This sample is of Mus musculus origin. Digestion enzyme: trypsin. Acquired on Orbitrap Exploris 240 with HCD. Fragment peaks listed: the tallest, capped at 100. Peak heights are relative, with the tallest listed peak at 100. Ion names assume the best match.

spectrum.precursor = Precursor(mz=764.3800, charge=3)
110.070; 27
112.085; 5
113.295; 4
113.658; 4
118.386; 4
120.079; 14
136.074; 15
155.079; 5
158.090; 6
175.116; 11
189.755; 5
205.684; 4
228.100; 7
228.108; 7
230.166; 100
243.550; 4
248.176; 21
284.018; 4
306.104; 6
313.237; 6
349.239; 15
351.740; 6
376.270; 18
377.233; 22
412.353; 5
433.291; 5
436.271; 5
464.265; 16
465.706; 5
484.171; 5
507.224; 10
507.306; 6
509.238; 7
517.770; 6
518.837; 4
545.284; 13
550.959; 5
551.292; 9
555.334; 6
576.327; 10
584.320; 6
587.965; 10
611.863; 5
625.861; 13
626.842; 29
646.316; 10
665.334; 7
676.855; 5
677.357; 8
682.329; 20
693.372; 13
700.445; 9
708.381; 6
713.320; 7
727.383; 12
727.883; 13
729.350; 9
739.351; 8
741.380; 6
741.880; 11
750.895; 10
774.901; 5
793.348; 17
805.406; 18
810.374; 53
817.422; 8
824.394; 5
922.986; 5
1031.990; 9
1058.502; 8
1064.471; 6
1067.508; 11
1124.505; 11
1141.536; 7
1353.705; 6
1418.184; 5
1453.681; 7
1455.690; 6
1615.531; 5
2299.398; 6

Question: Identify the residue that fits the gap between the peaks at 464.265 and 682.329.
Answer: For a gap of 218.064, the match is tryptophan (W) with dioxidation, with residue mass 218.069.

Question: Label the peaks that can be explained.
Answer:
mz,ion
175.116,y1
509.238,y5
713.320,y7
810.374,y8
584.320,y9++
676.855,y11++
805.406,y14++
377.233,b1
464.265,b2
682.329,b3
739.351,b4
1124.505,b8
741.380,b9++
158.090,y1-NH3
793.348,y8-NH3
349.239,a1
436.271,a2
112.085,Imm-R-NH3
120.079,Imm-F
136.074,Imm-Y
230.166,cleaved tag
677.357,y11++ M+1

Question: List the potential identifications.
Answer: [TMT6plex]-FSW[Dioxidation]GAEGQK[TMT6plex]PGFGYGGR - 90%